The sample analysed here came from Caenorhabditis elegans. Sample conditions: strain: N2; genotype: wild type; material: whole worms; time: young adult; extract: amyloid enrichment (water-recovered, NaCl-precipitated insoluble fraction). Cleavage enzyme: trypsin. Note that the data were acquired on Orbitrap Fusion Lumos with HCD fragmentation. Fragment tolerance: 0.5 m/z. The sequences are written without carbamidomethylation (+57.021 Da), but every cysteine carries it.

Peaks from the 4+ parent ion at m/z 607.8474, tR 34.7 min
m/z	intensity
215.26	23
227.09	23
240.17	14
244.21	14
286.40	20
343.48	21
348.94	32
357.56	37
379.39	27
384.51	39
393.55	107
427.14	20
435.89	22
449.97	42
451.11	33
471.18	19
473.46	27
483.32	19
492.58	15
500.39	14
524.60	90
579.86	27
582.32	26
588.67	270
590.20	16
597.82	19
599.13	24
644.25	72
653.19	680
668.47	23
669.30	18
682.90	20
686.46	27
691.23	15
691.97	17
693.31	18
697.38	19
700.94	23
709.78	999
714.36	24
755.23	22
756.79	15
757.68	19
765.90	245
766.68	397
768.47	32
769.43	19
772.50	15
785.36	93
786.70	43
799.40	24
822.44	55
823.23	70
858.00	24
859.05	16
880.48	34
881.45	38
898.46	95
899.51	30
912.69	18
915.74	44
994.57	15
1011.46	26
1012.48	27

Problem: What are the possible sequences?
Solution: QKTAAVDALLIEQFNTGRLLAR
Confidence: 0.99
Competing matches: none found

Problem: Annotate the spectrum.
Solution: 215.26 (b4 2+) | 393.55 (b8 2+ or y7 2+) | 524.60 (y9 2+) | 582.32 (b6-NH3) | 588.67 (y10 2+) | 653.19 (y11 2+ or b18 3+) | 668.47 (y6-NH3) | 709.78 (y12 2+) | 714.36 (b7) | 765.90 (y13 2+) | 785.36 (b8) | 858.00 (y15 2+) | 880.48 (b9-H2O) | 881.45 (b9-NH3) | 898.46 (b9) | 899.51 (b9 isotope) | 915.74 (y16 2+) | 1011.46 (b10)

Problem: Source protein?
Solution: Small ribosomal subunit protein eS8 (rps-8, P48156), residues 153 to 174.

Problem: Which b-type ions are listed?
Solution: b4, b7, b8, b9 and b10.

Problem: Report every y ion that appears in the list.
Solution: y9, y10, y12, y13, y15 and y16.